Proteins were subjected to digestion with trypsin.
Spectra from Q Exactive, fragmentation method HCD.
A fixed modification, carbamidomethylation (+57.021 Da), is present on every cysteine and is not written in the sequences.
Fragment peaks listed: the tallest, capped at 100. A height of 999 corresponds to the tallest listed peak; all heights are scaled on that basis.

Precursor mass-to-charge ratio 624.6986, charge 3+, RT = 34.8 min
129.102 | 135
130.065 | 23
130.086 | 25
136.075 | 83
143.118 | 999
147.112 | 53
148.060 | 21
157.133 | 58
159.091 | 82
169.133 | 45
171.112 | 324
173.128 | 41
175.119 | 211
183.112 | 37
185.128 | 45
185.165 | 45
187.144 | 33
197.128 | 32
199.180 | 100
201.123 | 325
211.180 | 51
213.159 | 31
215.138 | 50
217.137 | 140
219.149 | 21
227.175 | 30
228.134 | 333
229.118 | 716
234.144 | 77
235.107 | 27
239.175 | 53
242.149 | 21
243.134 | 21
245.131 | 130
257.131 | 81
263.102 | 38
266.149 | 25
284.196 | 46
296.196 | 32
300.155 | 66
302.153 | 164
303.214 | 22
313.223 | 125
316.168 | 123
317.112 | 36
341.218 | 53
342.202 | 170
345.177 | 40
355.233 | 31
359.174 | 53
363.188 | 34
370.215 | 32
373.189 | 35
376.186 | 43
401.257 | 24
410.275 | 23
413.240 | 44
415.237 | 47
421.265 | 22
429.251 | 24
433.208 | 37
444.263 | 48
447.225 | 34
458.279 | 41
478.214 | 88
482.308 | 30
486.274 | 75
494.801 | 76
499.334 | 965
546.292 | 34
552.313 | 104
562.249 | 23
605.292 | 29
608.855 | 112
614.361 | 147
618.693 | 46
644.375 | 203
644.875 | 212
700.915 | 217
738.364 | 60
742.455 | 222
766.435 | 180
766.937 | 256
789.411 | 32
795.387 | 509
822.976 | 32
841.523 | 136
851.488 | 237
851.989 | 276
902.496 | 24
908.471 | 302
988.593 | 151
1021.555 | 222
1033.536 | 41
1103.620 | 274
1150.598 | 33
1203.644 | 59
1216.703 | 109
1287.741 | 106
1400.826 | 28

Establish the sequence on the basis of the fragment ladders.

The precursor has m/z 624.6986 and charge 3+, which gives a neutral mass of 1871.074 Da.

y series, reading in from the C-terminus, initial value water plus a proton (19.018):
y1 175.119: +156.101 = R
y2 303.214: +128.095 = K
y4 499.334: +196.120 = a gap that fits P + V (order open)
y5 614.361: +115.027 = D
y6 742.455: +128.094 = K
y7 841.523: +99.068 = V
y8 988.593: +147.070 = F
y9 1103.620: +115.027 = D
y10 1216.703: +113.083 = L/I
y11 1287.741: +71.038 = A
y12 1400.826: +113.085 = L/I
Between the last y ion and the whole peptide (MH+): 471.26 = a gap (residues unknown)

b-ion series, N-terminus onward, starting at 1.007 (a proton):
b2 171.112: +170.105 = a gap that fits A + V, or G + L/I (order open)
b3 228.134: +57.022 = G
b4 341.218: +113.084 = L/I

b 341.218 plus y 1400.826 differs from the neutral mass plus two protons by 131.04 = M

The steps fix {170.105}GLMLALDFVKD{196.120}KR, where a mass stands for residues that they leave open. I and L are not distinguished.

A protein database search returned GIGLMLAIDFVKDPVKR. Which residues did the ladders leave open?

Gap 170.105 -> GI (170.106)
Gap 196.120 -> PV (196.121)
The peptide's calculated mass is 1871.070 Da.

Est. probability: 99%
Fragment ions: {"175.119": "y1", "303.214": "y2", "499.334": "y4", "614.361": "y5", "742.455": "y6", "841.523": "y7", "421.265": "y7²⁺", "988.593": "y8", "494.801": "y8²⁺", "1103.620": "y9", "552.313": "y9²⁺", "1216.703": "y10", "608.855": "y10²⁺", "1287.741": "y11", "644.375": "y11²⁺", "1400.826": "y12", "700.915": "y12²⁺", "766.435": "y13²⁺", "822.976": "y14²⁺", "851.488": "y15²⁺", "171.112": "b2", "228.134": "b3", "341.218": "b4", "482.308": "y4-NH3", "143.118": "a2", "313.223": "a4", "618.693": "precursor-H2O³⁺", "157.133": "internal-LA-CO", "169.133": "internal-PV-CO", "185.128": "internal-LA", "197.128": "internal-PV", "217.137": "internal-LM-CO", "235.107": "internal-DF-CO", "245.131": "internal-LM", "263.102": "internal-DF", "284.196": "internal-IGL", "300.155": "internal-AID", "302.153": "internal-GLM", "316.168": "internal-MLA", "376.186": "internal-IDF", "413.240": "internal-LAID", "415.237": "internal-IGLM", "429.251": "internal-LMLA", "447.225": "internal-AIDF", "644.875": "y11²⁺ M+1", "766.937": "y13²⁺ M+1", "851.989": "y15²⁺ M+1"}
Likely co-fragmented peptide: VEIIGLFDESK (2+), giving y1 147.112, b2 229.118, y2 234.144, b3 342.202, y3 363.188, y4 478.214, y6 738.364, y7 795.387, y8 908.471, y9 1021.555, y10 1150.598